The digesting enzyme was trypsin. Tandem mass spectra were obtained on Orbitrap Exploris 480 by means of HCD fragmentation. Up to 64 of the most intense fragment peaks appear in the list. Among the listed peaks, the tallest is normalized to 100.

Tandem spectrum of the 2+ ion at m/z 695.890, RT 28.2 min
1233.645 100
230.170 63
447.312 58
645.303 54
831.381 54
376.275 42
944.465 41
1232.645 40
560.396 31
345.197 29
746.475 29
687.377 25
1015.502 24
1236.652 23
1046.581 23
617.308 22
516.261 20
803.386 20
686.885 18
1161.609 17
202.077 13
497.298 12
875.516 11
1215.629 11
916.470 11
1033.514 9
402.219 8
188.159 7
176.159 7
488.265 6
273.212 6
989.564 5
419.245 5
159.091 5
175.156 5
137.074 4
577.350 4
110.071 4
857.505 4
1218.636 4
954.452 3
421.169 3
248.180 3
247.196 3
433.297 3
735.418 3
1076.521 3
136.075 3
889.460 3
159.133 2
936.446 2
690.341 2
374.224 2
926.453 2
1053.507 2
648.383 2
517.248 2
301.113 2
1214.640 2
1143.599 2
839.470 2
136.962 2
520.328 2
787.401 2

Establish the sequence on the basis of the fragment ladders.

Precursor at m/z 695.890 and 2+, hence neutral mass 1389.765 Da.

The y series is read from the C-terminus and starts from water plus a proton (19.018):
y1 376.275: +357.257 = K(+229.16)
y2 447.312: +71.037 = A
y3 560.396: +113.084 = L/I
y4 746.475: +186.079 = W
y5 875.516: +129.041 = E
y6 989.564: +114.048 = N
y7 1046.581: +57.017 = G
From the last y ion up to MH+: 344.19 = a mass that would fit D, after taking off the terminal +229.16

Take a proton (1.007) as the start and read the b series from the N-terminus:
b1 345.197: +344.190 = a mass that would fit D, after taking off the terminal +229.16
b2 402.219: +57.022 = G
b3 516.261: +114.042 = N
b4 645.303: +129.042 = E
b5 831.381: +186.078 = W
b6 944.465: +113.084 = L/I
b7 1015.502: +71.037 = A
Remainder from the last b ion to MH+ minus water: 357.26 = K(+229.16)

That gives <344.190>GNEWLAK(+229.16); these steps do not settle the rest. L is written for L/I.

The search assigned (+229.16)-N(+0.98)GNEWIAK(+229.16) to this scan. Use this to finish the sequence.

344.190 = (+229.16)-N(+0.98) (calculated 344.190)
The peptide's calculated mass is 1389.766 Da.

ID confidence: 0.99
Matched peaks:
- 159.091: W immonium
- 230.170: intact tag
- 301.113: internal-GNE
- 345.197: b1
- 374.224: a2
- 376.275: y1
- 402.219: b2
- 447.312: y2
- 488.265: a3
- 516.261: b3
- 560.396: y3
- 617.308: a4
- 645.303: b4
- 686.885: parent-H2O²⁺
- 687.377: parent-NH3²⁺
- 746.475: y4
- 803.386: a5
- 831.381: b5
- 857.505: y5-H2O
- 875.516: y5
- 916.470: a6
- 926.453: b6-H2O
- 944.465: b6
- 989.564: y6
- 1015.502: b7
- 1046.581: y7